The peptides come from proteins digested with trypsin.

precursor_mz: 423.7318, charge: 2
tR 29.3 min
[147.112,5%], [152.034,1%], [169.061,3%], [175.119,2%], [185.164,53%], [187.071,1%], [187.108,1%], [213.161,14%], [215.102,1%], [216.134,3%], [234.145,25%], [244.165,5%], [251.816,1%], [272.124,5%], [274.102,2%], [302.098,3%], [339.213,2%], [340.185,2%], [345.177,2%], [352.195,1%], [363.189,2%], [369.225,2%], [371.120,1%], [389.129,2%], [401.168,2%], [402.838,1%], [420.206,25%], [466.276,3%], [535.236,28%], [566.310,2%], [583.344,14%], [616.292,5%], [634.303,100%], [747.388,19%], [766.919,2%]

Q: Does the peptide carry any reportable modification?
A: Nope.

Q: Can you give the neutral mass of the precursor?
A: 845.449 Da = 2 × (m/z − 1.00728).

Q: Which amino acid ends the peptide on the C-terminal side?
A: Lysine, symbol K.

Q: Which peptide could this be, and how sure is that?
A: VIVDGESK
Match confidence: 99%

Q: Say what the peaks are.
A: 147.11: y1 | 234.15: y2 | 363.19: y3 | 420.21: y4 | 535.24: y5 | 634.30: y6 | 747.39: y7 | 213.16: b2 | 216.13: y2-H2O | 345.18: y3-H2O | 616.29: y6-H2O | 185.16: a2 | 169.06: int(GE-H2O) | 187.07: int(GE) | 187.11: int(VD-CO) | 215.10: int(VD) | 272.12: int(VDG) | 274.10: int(GES) | 302.10: int(DGE) | 389.13: int(DGES) | 401.17: int(VDGE)

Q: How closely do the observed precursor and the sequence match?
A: Compared with the calculated m/z (423.7320), the error amounts to -0.5 ppm.